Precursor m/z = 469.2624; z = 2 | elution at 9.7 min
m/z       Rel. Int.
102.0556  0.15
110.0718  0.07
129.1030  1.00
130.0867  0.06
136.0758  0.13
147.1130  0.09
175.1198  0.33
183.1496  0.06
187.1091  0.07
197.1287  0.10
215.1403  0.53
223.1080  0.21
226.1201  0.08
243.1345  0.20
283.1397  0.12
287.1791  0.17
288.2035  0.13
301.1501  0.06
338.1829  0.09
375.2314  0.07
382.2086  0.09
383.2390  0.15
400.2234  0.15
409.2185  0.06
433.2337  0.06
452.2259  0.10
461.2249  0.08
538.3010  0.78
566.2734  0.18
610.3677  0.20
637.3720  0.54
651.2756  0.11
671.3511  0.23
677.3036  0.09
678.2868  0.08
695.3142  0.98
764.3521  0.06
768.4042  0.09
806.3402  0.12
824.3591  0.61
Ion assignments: 175.1198 (y(1) +R), 375.2314 (y(3) +TV), 538.3010 (y(4) +Y), 637.3720 (y(5) +V), 383.2390 (y(6)^2 +K), 301.1501 (b(3) +GDK), 400.2234 (b(4) +V), 382.2086 (b(7)^2 +YTV), 283.1397 (b(3)-18), 136.0758 (immonium Y)
Leading candidate: GDKVYTVR (almost certain, 99%)
Elemental formula: C41H68N12O13
Calculated monoisotopic mass: 936.5029 Da
Precursor mass error: +7.8 ppm
Intensity explained: 28%
Precursor neutral mass: 936.510 Da
Specificity: one end was not made by the enzyme
Residues the ladder does not order: G1-D2, T6-V7

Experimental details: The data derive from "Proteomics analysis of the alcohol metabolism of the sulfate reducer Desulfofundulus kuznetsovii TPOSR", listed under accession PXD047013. The sample was prepared from Desulfofundulus sp. TPOSR. Protease for the digest: trypsin. MS/MS on Orbitrap Exploris 480, fragmentation by HCD.